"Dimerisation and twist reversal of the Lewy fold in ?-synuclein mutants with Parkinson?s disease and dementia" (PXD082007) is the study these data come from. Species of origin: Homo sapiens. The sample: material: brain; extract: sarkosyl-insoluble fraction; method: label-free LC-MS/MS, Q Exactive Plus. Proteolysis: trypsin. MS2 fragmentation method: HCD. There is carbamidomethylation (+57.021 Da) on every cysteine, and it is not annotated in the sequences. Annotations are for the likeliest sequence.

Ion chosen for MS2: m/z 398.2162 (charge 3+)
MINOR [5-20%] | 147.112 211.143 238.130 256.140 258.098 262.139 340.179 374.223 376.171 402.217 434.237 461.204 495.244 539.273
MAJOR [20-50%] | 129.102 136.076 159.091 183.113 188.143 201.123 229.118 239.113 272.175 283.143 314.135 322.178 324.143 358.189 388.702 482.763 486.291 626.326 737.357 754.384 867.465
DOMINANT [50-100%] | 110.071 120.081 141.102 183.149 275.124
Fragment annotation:
* 110.071 = Imm-H
* 482.763 = y8^2
* 201.123 = a2
* 754.384 = y6
* 229.118 = b2
* 867.465 = y7
* 737.357 = y6-NH3
* 626.326 = y5
* 129.102 = y1-H2O
* 322.178 = y8^3
* 262.139 = y2
* 147.112 = y1
* 434.237 = y7^2
Leading candidate: IDPLQNLHDK
Assignment confidence: 99%
Could also be: none
Elemental formula: C52H85N15O17
Precursor mass error: +1.7 ppm
Bonds covered: 6 of 9
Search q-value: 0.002
Cleavage: one end was not made by the enzyme